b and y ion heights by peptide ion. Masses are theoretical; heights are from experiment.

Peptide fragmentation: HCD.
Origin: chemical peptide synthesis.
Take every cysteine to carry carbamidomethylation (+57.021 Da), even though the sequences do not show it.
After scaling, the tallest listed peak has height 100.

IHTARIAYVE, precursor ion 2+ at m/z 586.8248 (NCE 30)
peak_mz:148.060, I:49, annotation:y1;
peak_mz:247.129, I:17, annotation:y2;
peak_mz:251.150, I:77, annotation:b2;
peak_mz:290.172, I:2, annotation:b5 2+;
peak_mz:346.714, I:2, annotation:b6 2+;
peak_mz:352.198, I:8, annotation:b3;
peak_mz:382.232, I:18, annotation:b7 2+;
peak_mz:410.192, I:2, annotation:y3;
peak_mz:463.764, I:46, annotation:b8 2+;
peak_mz:513.298, I:26, annotation:b9 2+;
peak_mz:530.283, I:59, annotation:y9 2+;
peak_mz:579.336, I:3, annotation:b5;
peak_mz:594.313, I:2, annotation:y5;
peak_mz:692.420, I:3, annotation:b6;
peak_mz:750.414, I:3, annotation:y6;
peak_mz:763.457, I:15, annotation:b7;
peak_mz:821.452, I:16, annotation:y7;
peak_mz:922.499, I:100, annotation:y8;
peak_mz:926.521, I:36, annotation:b8;
peak_mz:1025.589, I:20, annotation:b9;
peak_mz:1059.558, I:4, annotation:y9

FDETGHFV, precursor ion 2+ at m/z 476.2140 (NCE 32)
peak_mz:118.086, I:43, annotation:y1;
peak_mz:263.103, I:88, annotation:b2;
peak_mz:265.155, I:17, annotation:y2;
peak_mz:402.214, I:43, annotation:y3;
peak_mz:459.235, I:34, annotation:y4;
peak_mz:560.283, I:44, annotation:y5;
peak_mz:687.273, I:59, annotation:b6;
peak_mz:689.325, I:68, annotation:y6;
peak_mz:804.352, I:100, annotation:y7

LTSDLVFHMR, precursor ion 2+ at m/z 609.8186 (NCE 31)
peak_mz:175.119, I:16, annotation:y1;
peak_mz:215.139, I:32, annotation:b2;
peak_mz:306.159, I:14, annotation:y2;
peak_mz:345.181, I:3, annotation:y5 2+;
peak_mz:401.723, I:10, annotation:y6 2+;
peak_mz:417.198, I:20, annotation:b4;
peak_mz:443.218, I:24, annotation:y3;
peak_mz:459.237, I:6, annotation:y7 2+;
peak_mz:502.753, I:22, annotation:y8 2+;
peak_mz:530.282, I:7, annotation:b5;
peak_mz:553.277, I:29, annotation:y9 2+;
peak_mz:590.287, I:82, annotation:y4;
peak_mz:629.350, I:2, annotation:b6;
peak_mz:689.355, I:63, annotation:y5;
peak_mz:802.439, I:38, annotation:y6;
peak_mz:913.478, I:3, annotation:b8;
peak_mz:917.466, I:28, annotation:y7;
peak_mz:1004.498, I:100, annotation:y8;
peak_mz:1105.546, I:30, annotation:y9